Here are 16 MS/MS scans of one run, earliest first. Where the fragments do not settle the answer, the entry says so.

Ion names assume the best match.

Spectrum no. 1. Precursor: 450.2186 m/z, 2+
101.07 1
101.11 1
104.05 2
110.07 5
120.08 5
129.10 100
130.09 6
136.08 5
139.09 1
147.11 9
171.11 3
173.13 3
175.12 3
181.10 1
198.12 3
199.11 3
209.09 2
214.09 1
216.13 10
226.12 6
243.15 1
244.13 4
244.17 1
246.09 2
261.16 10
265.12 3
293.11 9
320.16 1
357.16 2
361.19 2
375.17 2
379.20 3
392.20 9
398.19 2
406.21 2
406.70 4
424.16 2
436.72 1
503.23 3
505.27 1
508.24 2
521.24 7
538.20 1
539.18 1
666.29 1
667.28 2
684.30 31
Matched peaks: 147.11 y1, 261.16 y2, 392.20 y3, 521.24 y4, 684.30 y5, 406.70 y6 2+, 216.13 b2, 379.20 b3, 508.24 b4, 129.10 y1-H2O, 130.09 y1-NH3, 243.15 y2-H2O, 244.13 y2-NH3, 375.17 y3-NH3, 503.23 y4-H2O, 666.29 y5-H2O, 667.28 y5-NH3, 398.19 y6-NH3 2+, 198.12 b2-H2O, 199.11 b2-NH3, 361.19 b3-H2O, 246.09 int. MN, 265.12 int. YE-CO, 293.11 int. YE, 424.16 int. YEM, 538.20 int. YEMN, 101.11 imm K, 104.05 imm M, 136.08 imm Y
Best hit: SKYEMNK
Confidence: confident, 99%
Not ruled out: -

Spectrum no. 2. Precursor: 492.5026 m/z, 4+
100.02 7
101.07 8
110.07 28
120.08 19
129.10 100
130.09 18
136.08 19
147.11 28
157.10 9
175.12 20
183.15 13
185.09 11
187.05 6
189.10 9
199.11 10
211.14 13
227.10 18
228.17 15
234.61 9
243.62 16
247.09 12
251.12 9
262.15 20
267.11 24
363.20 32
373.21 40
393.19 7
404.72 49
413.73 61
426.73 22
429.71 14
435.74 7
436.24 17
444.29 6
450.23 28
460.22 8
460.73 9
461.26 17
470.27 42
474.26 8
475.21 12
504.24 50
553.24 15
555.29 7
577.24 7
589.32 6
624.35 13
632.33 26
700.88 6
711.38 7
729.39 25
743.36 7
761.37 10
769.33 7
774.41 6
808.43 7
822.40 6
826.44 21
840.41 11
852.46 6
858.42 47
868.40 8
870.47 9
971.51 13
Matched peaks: 147.11 y1, 373.21 y3, 474.26 y4, 632.33 y6, 761.37 y7, 858.42 y8, 429.71 y8 2+, 971.51 y9, 129.10 y1-H2O, 130.09 y1-NH3, 743.36 y7-H2O, 840.41 y8-H2O, 808.43 y14-H2O 2+, 120.08 imm F
Best hit: DDTKC[+57.0215]FVKLPEGTTPEK picked at isotope +2
Confidence: fairly confident, 90%
Not ruled out: -

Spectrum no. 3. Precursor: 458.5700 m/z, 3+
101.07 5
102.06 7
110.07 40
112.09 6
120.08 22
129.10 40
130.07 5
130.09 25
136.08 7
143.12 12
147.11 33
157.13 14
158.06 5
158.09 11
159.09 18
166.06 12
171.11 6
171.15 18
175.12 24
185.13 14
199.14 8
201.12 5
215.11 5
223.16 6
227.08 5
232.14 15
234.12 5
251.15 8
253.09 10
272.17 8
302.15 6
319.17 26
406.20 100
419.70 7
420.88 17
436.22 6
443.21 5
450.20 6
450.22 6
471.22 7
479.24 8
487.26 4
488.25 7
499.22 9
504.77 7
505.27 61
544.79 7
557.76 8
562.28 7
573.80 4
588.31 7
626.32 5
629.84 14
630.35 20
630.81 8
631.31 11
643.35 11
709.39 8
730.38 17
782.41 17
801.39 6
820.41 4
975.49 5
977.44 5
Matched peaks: 147.11 y1, 504.77 y7 2+, 562.28 y8 2+, 630.81 y9 2+, 420.88 y9 3+, 251.15 b2, 129.10 y1-H2O, 130.09 y1-NH3, 820.41 b6-NH3, 223.16 a2, 102.06 imm E, 110.07 imm H, 112.09 imm R-NH3, 120.08 imm F, 159.09 imm W, 631.31 y9 2+ isotope
Best hit: IHDIRW[+15.9949]NFEK
Confidence: doubtful, 35%
Not ruled out: -

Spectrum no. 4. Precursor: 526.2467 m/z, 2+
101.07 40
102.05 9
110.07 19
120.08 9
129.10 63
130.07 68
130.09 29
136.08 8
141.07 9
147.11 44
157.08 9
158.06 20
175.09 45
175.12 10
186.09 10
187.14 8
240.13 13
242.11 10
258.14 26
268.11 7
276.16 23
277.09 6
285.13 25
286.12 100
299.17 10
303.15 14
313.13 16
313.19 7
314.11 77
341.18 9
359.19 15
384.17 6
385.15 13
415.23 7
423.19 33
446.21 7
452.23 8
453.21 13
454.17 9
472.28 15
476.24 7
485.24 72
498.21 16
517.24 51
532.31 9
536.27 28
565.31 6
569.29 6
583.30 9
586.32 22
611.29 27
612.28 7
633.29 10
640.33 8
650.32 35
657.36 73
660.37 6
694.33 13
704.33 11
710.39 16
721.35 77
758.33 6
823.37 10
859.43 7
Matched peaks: 147.11 y1, 276.16 y2, 423.19 y3, 536.27 y4, 650.32 y5, 721.35 y6, 129.10 y1-H2O, 130.09 y1-NH3, 258.14 y2-H2O, 359.19 y3-CH4SO, 472.28 y4-CH4SO, 586.32 y5-CH4SO, 633.29 y5-NH3, 657.36 y6-CH4SO, 704.33 y6-NH3, 859.43 y7-CH4SO, 453.21 y7-H2O 2+, 313.13 b2-H2O, 314.11 b2-NH3, 384.17 b3-H2O, 385.15 b3-NH3, 498.21 b4-H2O, 611.29 b5-H2O, 612.28 b5-NH3, 758.33 b6-H2O, 101.07 a1, 303.15 a2, 517.24 p-H2O 2+, 186.09 int. AN, 277.09 int. M[+15.9949]E, 299.17 int. ANL, 446.21 int. ANLM[+15.9949], 102.05 imm E
Best hit: QW[+15.9949]ANLM[+15.9949]EK
Confidence: leaning, 75%
Not ruled out: -

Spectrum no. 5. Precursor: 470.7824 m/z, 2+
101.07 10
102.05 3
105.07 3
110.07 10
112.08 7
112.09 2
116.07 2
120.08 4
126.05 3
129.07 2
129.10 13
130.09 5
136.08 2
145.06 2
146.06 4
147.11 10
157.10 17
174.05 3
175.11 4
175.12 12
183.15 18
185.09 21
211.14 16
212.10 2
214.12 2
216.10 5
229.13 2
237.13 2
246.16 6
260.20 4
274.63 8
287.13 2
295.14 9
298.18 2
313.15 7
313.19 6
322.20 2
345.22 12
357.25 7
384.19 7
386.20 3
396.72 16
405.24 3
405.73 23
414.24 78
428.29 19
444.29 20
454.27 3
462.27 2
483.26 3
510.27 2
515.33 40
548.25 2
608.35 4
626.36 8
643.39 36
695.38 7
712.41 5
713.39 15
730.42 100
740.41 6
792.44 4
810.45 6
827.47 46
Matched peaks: 175.12 y1, 246.16 y2, 345.22 y3, 444.29 y4, 515.33 y5, 643.39 y6, 322.20 y6 2+, 730.42 y7, 827.47 y8, 414.24 y8 2+, 211.14 b2, 298.18 b3, 229.13 y2-NH3, 626.36 y6-NH3, 712.41 y7-H2O, 713.39 y7-NH3, 810.45 y8-NH3, 405.24 y8-H2O 2+, 405.73 y8-NH3 2+, 183.15 a2, 462.27 p-NH3 2+, 157.10 int. PS-CO, 185.09 int. PS, 216.10 int. SQ, 287.13 int. SQA, 295.14 int. PSQ-H2O, 313.15 int. PSQ, 384.19 int. PSQA, 386.20 int. SQAV, 483.26 int. PSQAV, 101.07 imm Q, 112.09 imm R-NH3
Best hit: IPSQAVVAR
Confidence: leaning, 75%
Not ruled out: -

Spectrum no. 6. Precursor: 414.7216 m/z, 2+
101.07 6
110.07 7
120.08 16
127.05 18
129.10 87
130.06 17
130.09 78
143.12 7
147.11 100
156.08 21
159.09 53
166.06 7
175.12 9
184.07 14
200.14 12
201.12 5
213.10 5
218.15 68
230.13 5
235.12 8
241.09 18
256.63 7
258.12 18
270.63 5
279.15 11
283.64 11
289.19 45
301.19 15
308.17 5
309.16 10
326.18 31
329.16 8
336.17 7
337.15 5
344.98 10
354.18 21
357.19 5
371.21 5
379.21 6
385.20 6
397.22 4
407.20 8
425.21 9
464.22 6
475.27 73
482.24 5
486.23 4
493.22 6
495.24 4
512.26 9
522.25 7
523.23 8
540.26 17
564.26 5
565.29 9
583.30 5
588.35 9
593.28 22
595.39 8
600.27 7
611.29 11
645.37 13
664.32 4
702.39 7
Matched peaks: 147.11 y1, 218.15 y2, 289.19 y3, 475.27 y4, 588.35 y5, 645.37 y6, 702.39 y7, 127.05 b2, 184.07 b3, 241.09 b4, 354.18 b5, 540.26 b6, 611.29 b7, 129.10 y1-H2O, 130.09 y1-NH3, 200.14 y2-H2O, 201.12 y2-NH3, 166.06 b3-H2O, 336.17 b5-H2O, 522.25 b6-H2O, 593.28 b7-H2O, 664.32 b8-H2O, 156.08 a3, 213.10 a4, 326.18 a5, 512.26 a6, 583.30 a7, 230.13 int. WA-CO, 258.12 int. WA, 329.16 int. WAA, 357.19 int. GIW, 371.21 int. IWA, 159.09 imm W
Best hit: GS[-18.0106]GGIWAAK
Confidence: fairly confident, 90%
Not ruled out: -

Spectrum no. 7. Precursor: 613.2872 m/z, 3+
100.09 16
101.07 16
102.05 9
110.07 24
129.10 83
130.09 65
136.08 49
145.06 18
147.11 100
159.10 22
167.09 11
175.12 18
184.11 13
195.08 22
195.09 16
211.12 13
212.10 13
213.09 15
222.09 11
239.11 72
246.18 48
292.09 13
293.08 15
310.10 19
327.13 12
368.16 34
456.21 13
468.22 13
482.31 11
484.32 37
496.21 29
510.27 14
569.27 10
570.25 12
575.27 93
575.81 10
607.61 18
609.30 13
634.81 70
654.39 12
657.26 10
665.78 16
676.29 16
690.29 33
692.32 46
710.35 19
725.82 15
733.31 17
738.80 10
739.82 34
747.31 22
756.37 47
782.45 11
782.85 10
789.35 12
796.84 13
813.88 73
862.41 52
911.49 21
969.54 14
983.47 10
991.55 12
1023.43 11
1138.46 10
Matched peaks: 147.11 y1, 246.18 y2, 983.47 y7, 634.81 y9 2+, 692.32 y10 2+, 756.37 y11 2+, 813.88 y12 2+, 862.41 y13 2+, 575.27 y13 3+, 212.10 b2, 327.13 b3, 570.25 b5, 665.78 b10 2+, 747.31 b11 2+, 796.84 b12 2+, 129.10 y1-H2O, 130.09 y1-NH3, 195.08 b2-NH3, 310.10 b3-NH3, 657.26 b10-NH3 2+, 738.80 b11-NH3 2+, 184.11 a2, 607.61 p-NH3 3+, 213.09 int. PD, 456.21 int. PDKD, 102.05 imm E, 136.08 imm Y
Best hit: NPDKDERPW[+31.9898]C[+57.0215]YVVK
Confidence: fairly confident, 85%
Not ruled out: -

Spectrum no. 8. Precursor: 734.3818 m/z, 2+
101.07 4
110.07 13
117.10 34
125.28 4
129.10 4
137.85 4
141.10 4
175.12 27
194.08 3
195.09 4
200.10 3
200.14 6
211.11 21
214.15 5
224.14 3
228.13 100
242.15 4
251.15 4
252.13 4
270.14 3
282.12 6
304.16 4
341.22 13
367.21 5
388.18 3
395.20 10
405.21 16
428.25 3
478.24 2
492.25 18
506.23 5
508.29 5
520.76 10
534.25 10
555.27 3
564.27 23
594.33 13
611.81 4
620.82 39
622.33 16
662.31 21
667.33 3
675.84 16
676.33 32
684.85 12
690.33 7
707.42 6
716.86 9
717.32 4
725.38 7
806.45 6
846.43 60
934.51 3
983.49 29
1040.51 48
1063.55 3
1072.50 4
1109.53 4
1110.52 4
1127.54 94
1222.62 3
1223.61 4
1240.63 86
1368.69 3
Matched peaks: 175.12 y1, 304.16 y2, 405.21 y3, 534.25 y4, 662.31 y5, 846.43 y7, 983.49 y8, 492.25 y8 2+, 1040.51 y9, 520.76 y9 2+, 1127.54 y10, 564.27 y10 2+, 1240.63 y11, 620.82 y11 2+, 1368.69 y12, 684.85 y12 2+, 228.13 b2, 341.22 b3, 428.25 b4, 622.33 b6, 806.45 b8, 934.51 b9, 1063.55 b10, 388.18 y3-NH3, 1109.53 y10-H2O, 1110.52 y10-NH3, 555.27 y10-H2O 2+, 1222.62 y11-H2O, 1223.61 y11-NH3, 611.81 y11-H2O 2+, 675.84 y12-H2O 2+, 676.33 y12-NH3 2+, 211.11 b2-NH3, 200.14 a2, 594.33 a6, 725.38 p-H2O 2+, 195.09 int. GH, 200.10 int. AQ, 214.15 int. QL-CO, 242.15 int. QL, 251.15 int. HL, 282.12 int. SGH, 395.20 int. LSGH, 101.07 imm Q, 110.07 imm H
Best hit: VQLSGHLAQETER
Confidence: confident, 99%
Not ruled out: -

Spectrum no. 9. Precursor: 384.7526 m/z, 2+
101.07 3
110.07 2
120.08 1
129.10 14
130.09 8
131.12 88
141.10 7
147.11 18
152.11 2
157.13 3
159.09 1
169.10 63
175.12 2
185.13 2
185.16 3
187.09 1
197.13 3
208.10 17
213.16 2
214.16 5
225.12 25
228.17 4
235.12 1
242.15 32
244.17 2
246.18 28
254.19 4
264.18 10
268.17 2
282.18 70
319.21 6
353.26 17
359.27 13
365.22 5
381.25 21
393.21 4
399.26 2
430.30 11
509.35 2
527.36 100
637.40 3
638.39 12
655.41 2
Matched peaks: 147.11 y1, 246.18 y2, 359.27 y3, 430.30 y4, 527.36 y5, 264.18 y5 2+, 655.41 y6, 242.15 b2, 129.10 y1-H2O, 130.09 y1-NH3, 228.17 y2-H2O, 638.39 y6-NH3, 225.12 b2-NH3, 393.21 b4-NH3, 214.16 a2, 141.10 int. PA-CO, 157.13 int. AI-CO, 169.10 int. PA, 185.13 int. AI, 185.16 int. IV-CO, 213.16 int. IV, 282.18 int. PAI, 381.25 int. PAIV, 101.07 imm Q
Best hit: LQPAIVK
Confidence: confident, 99%
Not ruled out: -

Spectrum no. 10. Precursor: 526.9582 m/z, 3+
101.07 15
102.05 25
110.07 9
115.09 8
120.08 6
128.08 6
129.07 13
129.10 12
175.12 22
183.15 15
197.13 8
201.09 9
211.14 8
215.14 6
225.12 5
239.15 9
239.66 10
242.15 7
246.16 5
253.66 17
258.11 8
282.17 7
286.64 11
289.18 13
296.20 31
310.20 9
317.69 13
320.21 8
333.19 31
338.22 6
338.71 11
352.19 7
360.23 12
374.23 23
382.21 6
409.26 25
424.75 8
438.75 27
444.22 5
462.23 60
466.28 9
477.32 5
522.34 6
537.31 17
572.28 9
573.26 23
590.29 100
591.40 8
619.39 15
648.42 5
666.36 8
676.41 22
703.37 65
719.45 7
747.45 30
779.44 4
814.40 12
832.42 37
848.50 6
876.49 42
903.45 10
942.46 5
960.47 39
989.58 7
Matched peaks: none made
Best hit: unidentified

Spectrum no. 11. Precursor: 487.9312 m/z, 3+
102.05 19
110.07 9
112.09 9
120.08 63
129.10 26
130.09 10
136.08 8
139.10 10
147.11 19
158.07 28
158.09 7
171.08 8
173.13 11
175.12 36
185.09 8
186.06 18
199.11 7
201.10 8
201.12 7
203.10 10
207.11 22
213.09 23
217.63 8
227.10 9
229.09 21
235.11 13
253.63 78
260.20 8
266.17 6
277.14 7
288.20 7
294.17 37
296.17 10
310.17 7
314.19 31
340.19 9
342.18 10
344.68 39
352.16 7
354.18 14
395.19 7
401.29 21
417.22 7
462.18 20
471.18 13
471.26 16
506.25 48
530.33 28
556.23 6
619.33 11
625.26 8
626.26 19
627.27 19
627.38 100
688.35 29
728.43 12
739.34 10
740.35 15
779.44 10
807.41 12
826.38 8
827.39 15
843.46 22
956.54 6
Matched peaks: 175.12 y1, 288.20 y2, 401.29 y3, 530.33 y4, 627.38 y5, 314.19 y5 2+, 728.43 y6, 843.46 y7, 956.54 y8, 294.17 b2, 506.25 b4, 253.63 b4 2+, 619.33 b5, 310.17 b5 2+, 158.09 y1-NH3, 277.14 b2-NH3, 266.17 a2, 185.09 int. PD-CO, 199.11 int. TP, 213.09 int. PD, 227.10 int. PE, 340.19 int. PEL, 102.05 imm E, 110.07 imm H, 112.09 imm R-NH3
Best hit: RHPDLS[+27.9949]TPELLR
Confidence: leaning, 70%
Not ruled out: RHPDLST[+27.9949]PELLR (doubtful, 15%)
Localization is not certain.

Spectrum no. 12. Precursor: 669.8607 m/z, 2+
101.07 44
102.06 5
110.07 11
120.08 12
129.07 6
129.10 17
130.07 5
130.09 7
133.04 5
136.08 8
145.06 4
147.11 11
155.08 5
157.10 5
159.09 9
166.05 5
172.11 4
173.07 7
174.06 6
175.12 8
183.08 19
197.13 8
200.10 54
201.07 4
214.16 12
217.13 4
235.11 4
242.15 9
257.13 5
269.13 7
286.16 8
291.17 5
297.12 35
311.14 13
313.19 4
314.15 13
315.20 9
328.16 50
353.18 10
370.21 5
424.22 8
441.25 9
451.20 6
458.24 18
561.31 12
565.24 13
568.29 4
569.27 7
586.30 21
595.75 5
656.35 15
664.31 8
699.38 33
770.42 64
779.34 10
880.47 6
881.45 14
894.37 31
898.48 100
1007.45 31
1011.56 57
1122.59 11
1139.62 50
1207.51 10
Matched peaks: 175.12 y1, 458.24 y4, 586.30 y5, 699.38 y6, 770.42 y7, 898.48 y8, 1011.56 y9, 1139.62 y10, 200.10 b2, 328.16 b3, 441.25 b4, 568.29 y5-H2O, 569.27 y5-NH3, 880.47 y8-H2O, 881.45 y8-NH3, 1122.59 y10-NH3, 561.31 y10-H2O 2+, 183.08 b2-NH3, 311.14 b3-NH3, 424.22 b4-NH3, 172.11 a2, 214.16 int. QI-CO, 242.15 int. QI, 257.13 int. QQ, 313.19 int. IQA, 370.21 int. QQI, 101.07 imm Q
Best hit: AQQIQALQSN[-17.0265]VR
Confidence: leaning, 70%
Not ruled out: -

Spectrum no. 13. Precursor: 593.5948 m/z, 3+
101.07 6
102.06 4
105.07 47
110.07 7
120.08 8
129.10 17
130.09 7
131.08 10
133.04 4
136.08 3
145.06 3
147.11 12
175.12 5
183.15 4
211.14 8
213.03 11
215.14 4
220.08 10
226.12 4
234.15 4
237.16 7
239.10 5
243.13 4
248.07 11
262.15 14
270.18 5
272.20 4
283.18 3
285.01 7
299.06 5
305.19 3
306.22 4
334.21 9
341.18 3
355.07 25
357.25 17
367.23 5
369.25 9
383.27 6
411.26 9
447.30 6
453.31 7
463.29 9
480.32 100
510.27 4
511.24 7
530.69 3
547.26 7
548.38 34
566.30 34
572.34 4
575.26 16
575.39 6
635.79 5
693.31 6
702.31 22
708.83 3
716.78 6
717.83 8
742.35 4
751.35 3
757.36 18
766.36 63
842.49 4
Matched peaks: 147.11 y1, 234.15 y2, 572.34 y5, 717.83 y12 2+, 766.36 y13 2+, 511.24 y13 3+, 248.07 b2, 530.69 b9 2+, 716.78 b12 2+, 129.10 y1-H2O, 130.09 y1-NH3, 708.83 y12-H2O 2+, 757.36 y13-H2O 2+, 220.08 a2, 283.18 int. PGK, 101.07 imm Q, 102.06 imm E, 120.08 imm F, 133.04 imm C(cam)
Best hit: SC[+57.0215]PGKFESEFPQISK, carrying a calcium ion in place of two protons (+37.947 Da) at an undetermined site
Confidence: fairly confident, 90%
Not ruled out: -

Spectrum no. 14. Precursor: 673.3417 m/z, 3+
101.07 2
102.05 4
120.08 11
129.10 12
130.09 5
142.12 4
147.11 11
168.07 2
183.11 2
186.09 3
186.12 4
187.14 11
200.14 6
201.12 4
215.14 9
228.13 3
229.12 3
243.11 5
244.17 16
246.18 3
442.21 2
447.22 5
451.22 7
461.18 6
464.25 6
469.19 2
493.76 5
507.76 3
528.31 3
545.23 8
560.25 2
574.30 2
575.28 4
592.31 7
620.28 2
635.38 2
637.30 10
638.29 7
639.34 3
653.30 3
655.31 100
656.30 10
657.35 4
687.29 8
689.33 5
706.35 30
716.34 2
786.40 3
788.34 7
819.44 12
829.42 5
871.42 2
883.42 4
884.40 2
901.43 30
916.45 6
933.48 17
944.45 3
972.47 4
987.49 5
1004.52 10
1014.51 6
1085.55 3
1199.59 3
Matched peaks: 147.11 y1, 246.18 y2, 464.25 y3, 592.31 y4, 706.35 y5, 819.44 y6, 933.48 y7, 1004.52 y8, 215.14 b2, 528.31 b5, 657.35 b6, 786.40 b7, 901.43 b8, 451.22 b8 2+, 1014.51 b9, 507.76 b9 2+, 1085.55 b10, 1199.59 b11, 129.10 y1-H2O, 130.09 y1-NH3, 447.22 y3-NH3, 574.30 y4-H2O, 575.28 y4-NH3, 689.33 y5-NH3, 916.45 y7-NH3, 987.49 y8-NH3, 944.45 y16-NH3 2+, 883.42 b8-H2O, 884.40 b8-NH3, 442.21 b8-H2O 2+, 187.14 a2, 244.17 a3, 186.09 int. AN, 186.12 int. GK, 200.14 int. NI-CO, 201.12 int. DL-CO, 228.13 int. NI, 229.12 int. DL, 243.11 int. NQ, 461.18 int. NQW[+31.9898], 560.25 int. NQW[+31.9898]V, 101.07 imm Q, 102.05 imm E
Best hit: LTGKQEEDLANINQW[+31.9898]VK
Confidence: fairly confident, 90%
Not ruled out: -

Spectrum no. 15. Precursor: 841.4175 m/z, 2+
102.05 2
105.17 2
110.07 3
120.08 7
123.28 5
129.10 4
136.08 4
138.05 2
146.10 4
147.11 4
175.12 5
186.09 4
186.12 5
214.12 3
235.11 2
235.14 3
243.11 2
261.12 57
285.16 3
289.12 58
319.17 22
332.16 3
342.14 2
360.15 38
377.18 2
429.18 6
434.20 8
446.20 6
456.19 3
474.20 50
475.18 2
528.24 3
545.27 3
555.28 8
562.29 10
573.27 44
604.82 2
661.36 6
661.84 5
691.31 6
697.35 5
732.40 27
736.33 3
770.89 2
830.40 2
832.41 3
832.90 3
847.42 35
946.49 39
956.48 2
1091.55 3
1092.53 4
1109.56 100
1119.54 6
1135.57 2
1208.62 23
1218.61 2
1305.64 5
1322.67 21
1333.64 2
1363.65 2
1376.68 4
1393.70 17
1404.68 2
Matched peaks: 175.12 y1, 319.17 y3, 434.20 y4, 562.29 y5, 661.36 y6, 732.40 y7, 847.42 y8, 946.49 y9, 1109.56 y10, 555.28 y10 2+, 1208.62 y11, 604.82 y11 2+, 1322.67 y12, 661.84 y12 2+, 1393.70 y13, 697.35 y13 2+, 770.89 y14 2+, 289.12 b2, 360.15 b3, 474.20 b4, 573.27 b5, 736.33 b6, 1363.65 b12, 545.27 y5-NH3, 830.40 y8-NH3, 1091.55 y10-H2O, 1092.53 y10-NH3, 1305.64 y12-NH3, 1376.68 y13-NH3, 342.14 b3-H2O, 456.19 b4-H2O, 261.12 a2, 332.16 a3, 446.20 a4, 832.41 p-H2O 2+, 832.90 p-NH3 2+, 186.09 int. AN, 186.12 int. NV-CO, 214.12 int. NV, 285.16 int. ANV, 377.18 int. NVY, 120.08 imm F, 136.08 imm Y
Best hit: [+26.0157]-DFANVYVDAVKDSGR
Confidence: fairly confident, 90%
Not ruled out: -

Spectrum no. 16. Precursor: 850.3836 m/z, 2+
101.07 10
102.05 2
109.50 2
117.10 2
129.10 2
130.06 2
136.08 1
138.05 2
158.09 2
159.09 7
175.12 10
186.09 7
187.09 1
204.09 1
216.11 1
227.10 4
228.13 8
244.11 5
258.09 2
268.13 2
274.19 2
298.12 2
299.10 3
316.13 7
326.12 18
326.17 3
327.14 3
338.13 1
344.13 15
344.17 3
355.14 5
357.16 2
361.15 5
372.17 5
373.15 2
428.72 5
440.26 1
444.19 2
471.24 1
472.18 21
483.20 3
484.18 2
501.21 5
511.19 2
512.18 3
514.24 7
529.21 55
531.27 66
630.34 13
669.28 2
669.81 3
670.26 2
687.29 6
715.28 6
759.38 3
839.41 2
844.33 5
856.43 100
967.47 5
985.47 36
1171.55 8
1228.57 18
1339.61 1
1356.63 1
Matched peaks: 175.12 y1, 274.19 y2, 531.27 y4, 630.34 y5, 759.38 y6, 856.43 y7, 428.72 y7 2+, 985.47 y8, 1171.55 y9, 1228.57 y10, 1356.63 y11, 344.13 b3, 472.18 b4, 529.21 b5, 715.28 b6, 844.33 b7, 158.09 y1-NH3, 514.24 y4-NH3, 839.41 y7-NH3, 967.47 y8-H2O, 1339.61 y11-NH3, 669.81 y11-H2O 2+, 326.12 b3-H2O, 511.19 b5-H2O, 512.18 b5-NH3, 316.13 a3, 444.19 a4, 501.21 a5, 687.29 a6, 186.09 int. QG, 216.11 int. GW-CO, 227.10 int. EP, 228.13 int. VQ, 244.11 int. GW, 258.09 int. PC[+57.0215], 326.17 int. PEV, 355.14 int. GWE-H2O, 357.16 int. VPC[+57.0215], 372.17 int. QGW, 373.15 int. GWE, 471.24 int. VQGW, 101.07 imm Q, 102.05 imm E, 159.09 imm W
Best hit: C[+39.9949]TVQGWEPEVPC[+57.0215]VR
Confidence: leaning, 70%
Not ruled out: -

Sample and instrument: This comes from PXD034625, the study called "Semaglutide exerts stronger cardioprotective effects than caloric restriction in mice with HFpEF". The sample originates from Mus musculus. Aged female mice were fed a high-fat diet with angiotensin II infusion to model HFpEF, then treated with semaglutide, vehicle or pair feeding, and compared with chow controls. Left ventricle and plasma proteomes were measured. Sample conditions: material: blood plasma. Protein digestion was performed with trypsin. MS/MS fragmentation: HCD.